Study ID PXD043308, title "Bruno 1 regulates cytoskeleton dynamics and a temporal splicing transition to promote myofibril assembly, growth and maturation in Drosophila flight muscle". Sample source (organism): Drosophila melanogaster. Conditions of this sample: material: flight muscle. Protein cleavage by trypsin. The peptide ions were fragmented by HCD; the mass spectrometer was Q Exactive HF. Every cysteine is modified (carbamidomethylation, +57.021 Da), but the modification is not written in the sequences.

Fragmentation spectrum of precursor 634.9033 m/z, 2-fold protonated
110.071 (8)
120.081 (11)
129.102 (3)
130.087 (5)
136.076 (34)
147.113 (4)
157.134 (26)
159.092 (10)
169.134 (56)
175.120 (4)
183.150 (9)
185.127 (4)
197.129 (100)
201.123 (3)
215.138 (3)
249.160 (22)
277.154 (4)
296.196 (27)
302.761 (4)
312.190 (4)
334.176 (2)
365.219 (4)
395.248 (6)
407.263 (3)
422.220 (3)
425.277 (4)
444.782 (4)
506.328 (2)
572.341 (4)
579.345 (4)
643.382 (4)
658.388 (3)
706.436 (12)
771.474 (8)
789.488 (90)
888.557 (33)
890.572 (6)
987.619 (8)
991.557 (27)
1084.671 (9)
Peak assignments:
- imm. F, 120.08
- y1-H2O, 129.10
- y1-NH3, 130.09
- y1, 147.11
- a2, 157.13
- b2, 185.13
- y2-NH3, 201.12
- internal-PVV, 296.20
- internal-PIT, 312.19
- y3, 365.22
- y7^2+, 395.25
- internal-PITL, 425.28
- y8^2+, 444.78
- internal-PITLF, 572.34
- y5, 579.35
- internal-PITLFA, 643.38
- y7-H2O, 771.47
- y7, 789.49
- y8, 888.56
- y9, 987.62
- y10, 1084.67
Best candidate: AIPVVPITLFAK (firm, 99%)
Precursor mass error: +1.3 ppm
Backbone bonds with an ion: 7 of 11
From protein: Uroporphyrinogen decarboxylase (Urod, Q8MRV9)
Location: 247-258
Observed mass: 1267.792 Da
Order taken from the database: A1-I2, P6-I7, T8-L9, F10-A11